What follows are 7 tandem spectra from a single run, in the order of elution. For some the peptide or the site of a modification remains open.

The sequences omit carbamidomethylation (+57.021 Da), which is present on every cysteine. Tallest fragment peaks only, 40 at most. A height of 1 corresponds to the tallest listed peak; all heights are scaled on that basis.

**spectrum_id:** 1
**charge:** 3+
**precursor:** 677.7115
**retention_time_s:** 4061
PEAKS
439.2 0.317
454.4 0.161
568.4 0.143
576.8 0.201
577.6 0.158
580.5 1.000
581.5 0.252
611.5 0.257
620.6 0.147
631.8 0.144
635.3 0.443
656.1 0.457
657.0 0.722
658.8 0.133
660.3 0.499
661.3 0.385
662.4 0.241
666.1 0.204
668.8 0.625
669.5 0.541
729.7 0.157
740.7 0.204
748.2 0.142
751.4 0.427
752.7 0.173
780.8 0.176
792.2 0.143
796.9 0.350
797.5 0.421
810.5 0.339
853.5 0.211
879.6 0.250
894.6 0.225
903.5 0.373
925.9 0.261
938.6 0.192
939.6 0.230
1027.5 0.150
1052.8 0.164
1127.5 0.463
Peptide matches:
1) IIGAVDQIQLTQAQLEER[+6.0201] [85%]
Molecular formula: C81[13C]6H149N25O30 | Source protein: Caveolae-associated protein 1 (Cavin1, O54724)
Peak assignments: y3 = 439.2, y6 = 751.4, y7 = 879.6, y10(2+) = 611.5, b5 = 454.4, b8 = 810.5, b9 = 938.6, b11(2+) = 576.8, b14(2+) = 740.7, b15(2+) = 796.9, b17(2+) = 925.9

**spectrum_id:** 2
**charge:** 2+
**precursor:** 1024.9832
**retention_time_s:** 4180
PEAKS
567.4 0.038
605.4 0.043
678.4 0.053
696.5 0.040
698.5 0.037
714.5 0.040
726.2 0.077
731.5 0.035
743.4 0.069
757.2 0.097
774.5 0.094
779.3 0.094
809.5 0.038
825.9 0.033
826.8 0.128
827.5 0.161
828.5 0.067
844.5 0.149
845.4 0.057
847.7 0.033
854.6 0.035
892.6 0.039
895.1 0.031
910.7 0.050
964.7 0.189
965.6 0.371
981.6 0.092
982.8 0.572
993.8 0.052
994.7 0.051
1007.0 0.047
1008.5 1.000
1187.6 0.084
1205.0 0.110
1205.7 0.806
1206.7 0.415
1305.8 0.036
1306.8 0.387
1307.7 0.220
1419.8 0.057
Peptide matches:
1) LEICNLTPDTLTCDSYK[+6.0201] [99%]
Molecular formula: C80[13C]6H139N21O32S2
Peak assignments: y5 = 678.4, y6 = 779.3, y7 = 892.6, y10 = 1205.7, y11 = 1306.8, y12 = 1419.8, y14(2+) = 847.7, b6 = 743.4, b7 = 844.5, y10-H2O = 1187.6, y15-H2O(2+) = 895.1, b7-NH3 = 827.5, b7-NH3 isotope = 828.5, b7 isotope = 845.4, y10 isotope = 1206.7, y11 isotope = 1307.7

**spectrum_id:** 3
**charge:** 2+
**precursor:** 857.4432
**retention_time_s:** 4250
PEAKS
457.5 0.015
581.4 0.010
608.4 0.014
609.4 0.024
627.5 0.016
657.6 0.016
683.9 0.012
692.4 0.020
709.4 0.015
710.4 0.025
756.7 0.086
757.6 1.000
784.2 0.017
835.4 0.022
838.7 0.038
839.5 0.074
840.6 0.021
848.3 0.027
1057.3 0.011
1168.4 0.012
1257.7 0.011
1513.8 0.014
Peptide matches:
1) VTPPEGYDVVTVFR[+6.0201]E [90%]
Molecular formula: C72[13C]6H118N18O25 | Source protein: PDZ and LIM domain protein 1 (Pdlim1, O70400)
Peak assignments: y6 = 756.7, y13(2+) = 757.6, b6 = 581.4, b12 = 1257.7, y7-NH3 = 838.7, prec-H2O(2+) = 848.3

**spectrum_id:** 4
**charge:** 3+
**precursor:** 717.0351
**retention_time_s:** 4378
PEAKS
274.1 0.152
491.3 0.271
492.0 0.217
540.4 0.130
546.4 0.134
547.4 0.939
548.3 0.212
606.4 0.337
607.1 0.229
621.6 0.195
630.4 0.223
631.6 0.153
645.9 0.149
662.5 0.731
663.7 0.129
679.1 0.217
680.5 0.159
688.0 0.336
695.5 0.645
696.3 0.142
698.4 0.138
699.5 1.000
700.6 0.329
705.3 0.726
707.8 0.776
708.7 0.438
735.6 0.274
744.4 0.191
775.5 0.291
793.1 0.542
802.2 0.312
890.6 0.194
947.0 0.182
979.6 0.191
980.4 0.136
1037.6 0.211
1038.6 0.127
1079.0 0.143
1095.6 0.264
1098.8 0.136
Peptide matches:
1) QETSLTSHDLFDIDPVVAR[+6.0201] [80%]
Peak assignments: y5 = 547.4, y6 = 662.5, y7 = 775.5, y8 = 890.6, y9 = 1037.6, b11(2+) = 630.4, b12(2+) = 688.0, b13(2+) = 744.4, b14(2+) = 802.2, b10-NH3 = 1095.6, b12-H2O(2+) = 679.1, b13-H2O(2+) = 735.6, b14-H2O(2+) = 793.1, b9-H2O(2+) or y13-H2O(3+) = 491.3, y5 isotope = 548.3, y9 isotope = 1038.6

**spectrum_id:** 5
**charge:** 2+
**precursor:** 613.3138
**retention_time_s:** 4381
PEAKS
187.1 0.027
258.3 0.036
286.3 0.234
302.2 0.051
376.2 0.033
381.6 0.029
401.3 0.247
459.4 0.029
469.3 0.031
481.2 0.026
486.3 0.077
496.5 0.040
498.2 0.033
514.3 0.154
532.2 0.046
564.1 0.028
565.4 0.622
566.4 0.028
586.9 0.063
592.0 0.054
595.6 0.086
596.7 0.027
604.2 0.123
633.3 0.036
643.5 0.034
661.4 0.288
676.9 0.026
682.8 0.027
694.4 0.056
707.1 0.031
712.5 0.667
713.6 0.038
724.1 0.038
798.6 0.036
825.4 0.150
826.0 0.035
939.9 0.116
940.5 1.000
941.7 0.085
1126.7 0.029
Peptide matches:
1) VWDLFPEADK[+6.0201] [99%]
Molecular formula: C52[13C]6H82N12O17 | Source protein: Eukaryotic translation initiation factor 3 subunit C (Eif3c, Q8R1B4)
Peak assignments: y5 = 565.4, y6 = 712.5, y7 = 825.4, y8 = 940.5, y9 = 1126.7, y9(2+) = 564.1, b2 = 286.3, b3 = 401.3, b4 = 514.3, b5 = 661.4, y6-H2O = 694.4, b4-H2O = 496.5, b5-H2O = 643.5, a2 = 258.3, a4 = 486.3, prec-H2O(2+) = 604.2, y5 isotope = 566.4, y6 isotope = 713.6, y8 isotope = 941.7

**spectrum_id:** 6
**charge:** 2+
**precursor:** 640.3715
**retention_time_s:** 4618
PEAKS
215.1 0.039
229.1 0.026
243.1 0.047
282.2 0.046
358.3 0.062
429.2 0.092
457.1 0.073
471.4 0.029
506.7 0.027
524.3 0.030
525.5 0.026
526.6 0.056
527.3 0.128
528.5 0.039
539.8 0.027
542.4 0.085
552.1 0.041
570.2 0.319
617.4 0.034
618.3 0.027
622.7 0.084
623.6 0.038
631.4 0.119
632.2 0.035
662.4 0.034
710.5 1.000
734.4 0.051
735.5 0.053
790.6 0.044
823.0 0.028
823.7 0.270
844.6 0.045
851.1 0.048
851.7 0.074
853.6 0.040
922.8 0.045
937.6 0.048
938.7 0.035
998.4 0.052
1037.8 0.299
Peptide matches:
1) LEDVLPLAFTR[+6.0201] [98%]
Molecular formula: C53[13C]6H96N14O17 | Source protein: Heterochromatin protein 1-binding protein 3 (Hp1bp3, Q3TEA8)
Peak assignments: y2 = 282.2, y6 = 710.5, y7 = 823.7, y8 = 922.8, y9 = 1037.8, b2 = 243.1, b3 = 358.3, b4 = 457.1, b5 = 570.2, b9 = 998.4, a2 = 215.1, a5 = 542.4, y3 or a4 = 429.2, prec-H2O(2+) = 631.4

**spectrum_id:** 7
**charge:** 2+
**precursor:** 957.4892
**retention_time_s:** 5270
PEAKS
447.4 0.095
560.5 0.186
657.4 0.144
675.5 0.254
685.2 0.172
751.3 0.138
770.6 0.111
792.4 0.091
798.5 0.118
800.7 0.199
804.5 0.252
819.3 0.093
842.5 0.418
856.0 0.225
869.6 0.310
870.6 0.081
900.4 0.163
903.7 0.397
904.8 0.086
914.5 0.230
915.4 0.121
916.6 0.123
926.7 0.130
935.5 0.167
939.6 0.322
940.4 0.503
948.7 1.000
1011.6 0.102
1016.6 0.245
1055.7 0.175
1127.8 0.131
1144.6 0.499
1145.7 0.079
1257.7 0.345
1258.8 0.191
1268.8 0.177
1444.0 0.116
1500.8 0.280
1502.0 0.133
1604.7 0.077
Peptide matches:
1) DAQVGWIQIVEDLHER[+6.0201] [90%]
Molecular formula: C78[13C]6H130N24O27 | Source protein: Rab3 GTPase-activating protein non-catalytic subunit (Rab3gap2, Q8BMG7)
Peak assignments: y3 = 447.4, y4 = 560.5, y5 = 675.5, y6 = 804.5, y7 = 903.7, y8 = 1016.6, y9 = 1144.6, y10 = 1257.7, y11 = 1444.0, y12 = 1500.8, y13(2+) = 800.7, b6 = 657.4, b7 = 770.6, b9 = 1011.6, b14 = 1604.7, prec-H2O(2+) = 948.7, y7 isotope = 904.8, y9 isotope = 1145.7, y10 isotope = 1258.8, y12 isotope = 1502.0

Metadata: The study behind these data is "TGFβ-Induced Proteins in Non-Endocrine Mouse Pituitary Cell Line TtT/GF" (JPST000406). Species: Mus musculus. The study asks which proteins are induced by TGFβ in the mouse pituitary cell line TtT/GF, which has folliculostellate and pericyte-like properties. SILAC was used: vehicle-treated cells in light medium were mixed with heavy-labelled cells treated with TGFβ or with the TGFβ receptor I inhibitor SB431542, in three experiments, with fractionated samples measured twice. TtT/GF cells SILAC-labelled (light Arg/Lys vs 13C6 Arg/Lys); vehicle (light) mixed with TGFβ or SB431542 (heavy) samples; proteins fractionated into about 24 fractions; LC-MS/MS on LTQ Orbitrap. Recorded for this sample: strain: TtT/GF; material: cultured cells; silac mix: vehicle (light) and SB431542 TGFβ receptor I inhibitor (heavy); fraction: fraction 3. The protease here was trypsin. Spectra from LTQ Orbitrap. The fragment scans are low resolution (about ±0.5 m/z).